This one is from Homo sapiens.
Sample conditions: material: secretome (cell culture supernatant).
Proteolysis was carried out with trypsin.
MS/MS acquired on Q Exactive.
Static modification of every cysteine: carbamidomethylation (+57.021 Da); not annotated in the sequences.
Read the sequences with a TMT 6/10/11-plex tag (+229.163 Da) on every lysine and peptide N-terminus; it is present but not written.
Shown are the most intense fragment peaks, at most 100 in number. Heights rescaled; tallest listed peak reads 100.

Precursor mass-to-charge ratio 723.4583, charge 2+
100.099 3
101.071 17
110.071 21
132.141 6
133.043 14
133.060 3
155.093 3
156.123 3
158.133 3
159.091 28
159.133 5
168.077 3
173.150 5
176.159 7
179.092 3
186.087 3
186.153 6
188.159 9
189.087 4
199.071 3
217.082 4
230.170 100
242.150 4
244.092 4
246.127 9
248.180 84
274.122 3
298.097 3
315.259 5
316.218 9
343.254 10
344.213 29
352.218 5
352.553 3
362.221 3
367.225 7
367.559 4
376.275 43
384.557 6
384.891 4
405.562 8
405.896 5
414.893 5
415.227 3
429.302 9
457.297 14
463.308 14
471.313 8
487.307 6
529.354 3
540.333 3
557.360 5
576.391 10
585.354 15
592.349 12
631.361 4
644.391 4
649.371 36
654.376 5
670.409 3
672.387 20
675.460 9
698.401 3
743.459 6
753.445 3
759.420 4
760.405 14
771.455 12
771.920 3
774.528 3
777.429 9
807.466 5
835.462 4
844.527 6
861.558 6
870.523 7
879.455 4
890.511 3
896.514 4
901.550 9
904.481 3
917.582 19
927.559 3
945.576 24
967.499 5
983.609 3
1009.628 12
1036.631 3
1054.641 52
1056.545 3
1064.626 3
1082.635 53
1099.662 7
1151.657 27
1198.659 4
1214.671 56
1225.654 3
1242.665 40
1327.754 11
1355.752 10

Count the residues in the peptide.
9 amino acid residues.

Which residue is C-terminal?
Lysine, written K.

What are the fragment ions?
376.275 is y1 +K, 463.308 is y2 +S, 576.391 is y3 +L, 675.460 is y4 +V, 774.528 is y5 +V, 861.558 is y6 +S, 344.213 is b1 +N, 457.297 is b2 +L, 585.354 is b3 +Q, 672.387 is b4 +S, 771.455 is b5 +V, 870.523 is b6 +V, 983.609 is b7 +L, 844.527 is y6-NH3, 654.376 is b4-H2O, 753.445 is b5-H2O, 316.218 is a1, 429.302 is a2, 557.360 is a3, 644.391 is a4, 743.459 is a5, 101.071 is Q immonium, 230.170 is tag ion

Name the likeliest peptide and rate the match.
NLQSVVLSK, 0.99

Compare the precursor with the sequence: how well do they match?
The calculated m/z equals 723.4582; accordingly, the error equals +0.1 ppm.